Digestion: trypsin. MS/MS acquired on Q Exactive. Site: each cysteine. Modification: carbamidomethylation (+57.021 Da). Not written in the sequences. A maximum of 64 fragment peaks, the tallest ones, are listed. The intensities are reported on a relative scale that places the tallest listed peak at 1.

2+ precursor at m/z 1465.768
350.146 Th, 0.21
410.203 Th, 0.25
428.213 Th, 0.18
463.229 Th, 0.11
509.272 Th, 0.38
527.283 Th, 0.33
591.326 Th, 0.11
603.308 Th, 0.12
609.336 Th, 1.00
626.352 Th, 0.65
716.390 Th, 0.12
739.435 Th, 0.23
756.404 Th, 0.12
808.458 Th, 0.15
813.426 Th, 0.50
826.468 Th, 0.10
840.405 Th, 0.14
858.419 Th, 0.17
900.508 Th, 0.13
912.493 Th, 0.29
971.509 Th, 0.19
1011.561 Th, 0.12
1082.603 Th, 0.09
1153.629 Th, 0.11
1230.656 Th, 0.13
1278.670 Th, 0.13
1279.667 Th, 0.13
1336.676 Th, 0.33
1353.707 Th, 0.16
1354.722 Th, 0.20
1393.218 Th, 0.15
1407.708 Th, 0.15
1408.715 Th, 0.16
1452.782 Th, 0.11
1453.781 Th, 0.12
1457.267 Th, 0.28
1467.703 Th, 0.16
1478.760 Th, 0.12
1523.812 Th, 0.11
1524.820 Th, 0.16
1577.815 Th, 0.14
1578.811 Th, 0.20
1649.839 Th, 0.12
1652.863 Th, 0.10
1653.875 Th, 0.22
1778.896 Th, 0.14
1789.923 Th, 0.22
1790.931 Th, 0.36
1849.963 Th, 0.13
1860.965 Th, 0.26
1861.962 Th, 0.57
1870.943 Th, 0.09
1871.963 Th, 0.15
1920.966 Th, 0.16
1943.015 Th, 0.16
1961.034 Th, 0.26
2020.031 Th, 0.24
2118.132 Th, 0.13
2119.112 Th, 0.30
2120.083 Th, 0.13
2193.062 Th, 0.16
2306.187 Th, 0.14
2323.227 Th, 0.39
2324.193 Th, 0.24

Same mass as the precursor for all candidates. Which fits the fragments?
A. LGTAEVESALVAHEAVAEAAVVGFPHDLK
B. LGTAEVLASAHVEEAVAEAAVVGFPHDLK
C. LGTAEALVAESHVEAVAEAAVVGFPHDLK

Candidate A: LGTAEVESALVAHEAVAEAAVVGFPHDLK.

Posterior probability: 99%
Fragment matches: 350.15: internal PHD; 463.23: internal PHDL; 591.33: y5-H2O; 609.34: y5; 756.40: y6; 813.43: y7; 840.41: b9-H2O; 858.42: b9; 912.49: y8; 971.51: b10; 1011.56: y9; 1082.60: y10; 1153.63: y11; 1278.67: b13; 1279.67: b13 iso1; 1353.71: y13; 1354.72: y13 iso1; 1407.71: b14; 1408.72: b14 iso1; 1452.78: y14; 1453.78: y14 iso1; 1478.76: b15; 1523.81: y15; 1524.82: y15 iso1; 1577.82: b16; 1578.81: b16 iso1; 1652.86: y16; 1789.92: y17; 1790.93: y17 iso1; 1860.97: y18; 1861.96: y18 iso1; 1943.02: y19-NH3